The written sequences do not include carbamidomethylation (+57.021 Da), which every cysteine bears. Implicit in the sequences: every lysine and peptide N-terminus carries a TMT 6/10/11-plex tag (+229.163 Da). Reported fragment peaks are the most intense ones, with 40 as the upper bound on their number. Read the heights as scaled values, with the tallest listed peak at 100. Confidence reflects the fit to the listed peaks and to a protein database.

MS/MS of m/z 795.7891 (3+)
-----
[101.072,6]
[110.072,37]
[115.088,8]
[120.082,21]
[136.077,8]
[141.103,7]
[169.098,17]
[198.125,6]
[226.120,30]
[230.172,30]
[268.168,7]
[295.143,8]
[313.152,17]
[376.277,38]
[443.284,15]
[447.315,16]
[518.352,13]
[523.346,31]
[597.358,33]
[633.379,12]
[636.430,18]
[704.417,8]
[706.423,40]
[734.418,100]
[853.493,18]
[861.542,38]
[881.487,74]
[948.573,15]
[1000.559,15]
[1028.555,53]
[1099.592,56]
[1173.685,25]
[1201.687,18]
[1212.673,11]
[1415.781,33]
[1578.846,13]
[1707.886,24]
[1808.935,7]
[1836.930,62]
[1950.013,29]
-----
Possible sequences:
* VNPGHFFALPQSPQIFK (confidence 0.99)
Elemental formula: C109[13C]8H175N25[15N]2O26
Monoisotopic mass: 2384.3411 Da
Error: +1.8 ppm
Explained intensity: 72%
Bonds covered: 12 of 16
Neutral mass: 2384.345 Da
Assignments:
- 734.418: b5
- 881.487: b6
- 1099.592: b8
- 1028.555: b7
- 706.423: a5
- 376.277: y1
- 861.542: y5
- 110.072: imm H
- 597.358: b4
- 523.346: y2
- 230.172: intact tag
- 226.120: int(PQ)
- 1173.685: y8
- 120.082: imm F
- 853.493: a6
- 636.430: y3
- 313.152: int(PQS)
- 948.573: y6
- 1000.559: a7
- 443.284: b2
- 1212.673: b9
- 295.143: int(FF)
- 198.125: int(PQ-CO)
- 101.072: imm Q

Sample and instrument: The sample was taken from Cupriavidus necator H16. Sample conditions: strain: H16; material: cells. Protein cleavage by trypsin. Run on Q Exactive. These are deconvoluted peaks, so an ion of higher charge, the precursor included, can appear at its 1+ m/z.